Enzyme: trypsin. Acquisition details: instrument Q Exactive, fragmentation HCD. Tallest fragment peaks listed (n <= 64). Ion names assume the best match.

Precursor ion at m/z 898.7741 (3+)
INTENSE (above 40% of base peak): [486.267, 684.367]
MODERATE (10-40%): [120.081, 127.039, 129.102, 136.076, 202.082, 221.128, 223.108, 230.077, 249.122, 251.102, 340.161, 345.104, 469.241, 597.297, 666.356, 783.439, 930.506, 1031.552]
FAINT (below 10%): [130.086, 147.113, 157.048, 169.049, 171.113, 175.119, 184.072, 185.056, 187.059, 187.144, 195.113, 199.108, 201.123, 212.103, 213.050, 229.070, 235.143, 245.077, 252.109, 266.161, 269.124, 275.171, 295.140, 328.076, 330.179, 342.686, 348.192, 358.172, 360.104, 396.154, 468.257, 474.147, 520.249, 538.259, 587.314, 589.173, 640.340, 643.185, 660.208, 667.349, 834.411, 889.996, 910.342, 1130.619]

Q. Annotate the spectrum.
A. imm. F at 120.081, y1-H2O at 129.102, y1-NH3 at 130.086, imm. Y at 136.076, y1 at 147.113, PT-CO internal at 171.113, y4^2+ at 195.113, PT internal at 199.108, y2-NH3 at 201.123, a2 at 202.082, PN internal at 212.103, b2-NH3 at 213.050, TF-CO internal at 221.128, YS-CO internal at 223.108, b2 at 230.077, DE internal at 245.077, TF internal at 249.122, YS internal at 251.102, HK internal at 266.161, PNG internal at 269.124, y3 at 275.171, b3-NH3 at 328.076, VTF-H2O internal at 330.179, PNGA internal at 340.161, y7^2+ at 342.686, b3 at 345.104, VTF internal at 348.192, DDE internal at 360.104, y5-NH3 at 469.241, b4 at 474.147, y5 at 486.267, PTPNGA internal at 538.259, y6 at 587.314, b5 at 589.173, b6-NH3 at 643.185, b6 at 660.208, y7-H2O at 666.356, y7 at 684.367, y8 at 783.439, y9 at 930.506, y10 at 1031.552, y11 at 1130.619

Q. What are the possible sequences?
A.
#1 NDDEDAIHKLYSYVTFVPTPNGAK (99%)

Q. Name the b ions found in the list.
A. b2, b3, b4, b5 and b6.

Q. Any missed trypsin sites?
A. 1 missed, following K9.

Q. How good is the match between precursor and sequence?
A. The calculated m/z is 898.7730, so the error is +1.2 ppm.

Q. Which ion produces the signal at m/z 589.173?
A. m/z 589.173 = b5; the first 5 residues (NDDED), charge 1+.